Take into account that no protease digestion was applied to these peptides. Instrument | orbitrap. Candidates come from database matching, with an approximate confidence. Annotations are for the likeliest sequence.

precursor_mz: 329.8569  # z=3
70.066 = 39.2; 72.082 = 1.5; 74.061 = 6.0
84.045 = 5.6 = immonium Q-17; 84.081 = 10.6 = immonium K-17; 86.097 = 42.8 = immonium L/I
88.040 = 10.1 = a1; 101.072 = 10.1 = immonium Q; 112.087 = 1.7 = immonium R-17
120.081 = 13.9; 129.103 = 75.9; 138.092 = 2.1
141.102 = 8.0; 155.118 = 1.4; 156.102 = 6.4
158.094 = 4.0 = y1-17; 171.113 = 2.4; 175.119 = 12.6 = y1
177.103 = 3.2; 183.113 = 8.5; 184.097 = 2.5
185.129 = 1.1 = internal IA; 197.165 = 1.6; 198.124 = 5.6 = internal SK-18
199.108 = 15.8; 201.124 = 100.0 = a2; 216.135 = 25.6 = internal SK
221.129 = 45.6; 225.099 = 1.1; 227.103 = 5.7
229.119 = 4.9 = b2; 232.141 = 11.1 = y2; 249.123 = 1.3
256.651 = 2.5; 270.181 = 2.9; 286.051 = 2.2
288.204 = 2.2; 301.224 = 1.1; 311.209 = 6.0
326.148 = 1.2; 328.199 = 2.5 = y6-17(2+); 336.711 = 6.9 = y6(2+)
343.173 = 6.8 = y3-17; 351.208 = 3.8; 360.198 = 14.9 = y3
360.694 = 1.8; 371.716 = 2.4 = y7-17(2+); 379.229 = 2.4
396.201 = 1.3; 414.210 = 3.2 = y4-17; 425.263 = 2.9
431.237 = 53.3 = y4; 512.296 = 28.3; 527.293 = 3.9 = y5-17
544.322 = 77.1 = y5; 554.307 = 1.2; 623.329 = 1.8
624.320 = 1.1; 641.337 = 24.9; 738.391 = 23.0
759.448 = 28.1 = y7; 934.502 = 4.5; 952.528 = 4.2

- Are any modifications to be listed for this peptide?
  No, nothing to report.

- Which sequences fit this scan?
  DLSKIAQGR (high)